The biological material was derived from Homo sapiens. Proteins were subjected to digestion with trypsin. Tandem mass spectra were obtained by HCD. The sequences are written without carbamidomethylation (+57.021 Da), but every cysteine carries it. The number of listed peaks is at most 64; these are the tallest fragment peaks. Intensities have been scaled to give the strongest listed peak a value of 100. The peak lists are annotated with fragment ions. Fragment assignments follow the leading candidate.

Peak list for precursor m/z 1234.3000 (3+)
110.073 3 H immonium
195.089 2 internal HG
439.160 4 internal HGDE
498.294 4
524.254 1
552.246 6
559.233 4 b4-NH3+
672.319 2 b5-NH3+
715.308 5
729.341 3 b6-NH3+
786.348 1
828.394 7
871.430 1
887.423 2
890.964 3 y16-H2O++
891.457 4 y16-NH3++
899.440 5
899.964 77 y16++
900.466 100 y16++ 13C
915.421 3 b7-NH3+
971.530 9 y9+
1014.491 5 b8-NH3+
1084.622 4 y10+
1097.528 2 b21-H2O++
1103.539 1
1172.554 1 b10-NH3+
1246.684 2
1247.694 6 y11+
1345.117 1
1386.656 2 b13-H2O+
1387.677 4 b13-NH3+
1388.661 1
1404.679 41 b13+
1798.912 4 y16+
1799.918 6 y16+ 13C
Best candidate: QFYHLGWVTGTGGGISLKHGDEIYIAPSGVQKER (60%)